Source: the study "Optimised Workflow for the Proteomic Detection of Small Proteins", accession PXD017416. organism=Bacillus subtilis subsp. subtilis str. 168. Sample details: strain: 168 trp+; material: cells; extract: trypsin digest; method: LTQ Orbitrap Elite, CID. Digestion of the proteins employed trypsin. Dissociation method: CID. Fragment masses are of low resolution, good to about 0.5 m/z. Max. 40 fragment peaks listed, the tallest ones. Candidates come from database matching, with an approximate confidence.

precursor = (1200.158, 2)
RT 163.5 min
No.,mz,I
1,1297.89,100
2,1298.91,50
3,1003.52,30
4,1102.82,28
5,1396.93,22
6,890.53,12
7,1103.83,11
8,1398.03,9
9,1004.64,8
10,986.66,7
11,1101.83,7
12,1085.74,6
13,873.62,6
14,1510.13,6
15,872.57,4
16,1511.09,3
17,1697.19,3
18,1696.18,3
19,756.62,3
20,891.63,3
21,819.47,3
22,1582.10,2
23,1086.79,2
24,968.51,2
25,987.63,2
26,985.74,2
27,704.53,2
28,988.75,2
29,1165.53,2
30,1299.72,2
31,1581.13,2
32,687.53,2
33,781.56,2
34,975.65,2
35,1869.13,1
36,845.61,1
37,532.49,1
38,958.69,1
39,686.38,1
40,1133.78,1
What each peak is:
y5	532.49
y8 +DII	873.62
y10 +LD	1101.83
y12 +PV	1297.89
y13 +V	1396.93
y14 +L	1510.13
y16 +DA	1696.18
b6	704.53
b7 +D	819.47
b8 +A	890.53
b9 +L	1003.52
b10 +V	1102.82
b8-H2O	872.57
b9-H2O	985.74
b9-NH3	986.66
b10-NH3	1085.74
b8 iso1	891.63
b9-NH3 iso1	987.63
b9 iso1	1004.64
b10-NH3 iso1	1086.79
b10 iso1	1103.83
y13 iso1	1398.03
y14 iso1	1511.09
y16 iso1	1697.19
Match: (cam)-FSIEGLDALVPVLDDIIAQSVK
Estimated confidence: unlikely
Not ruled out: nothing close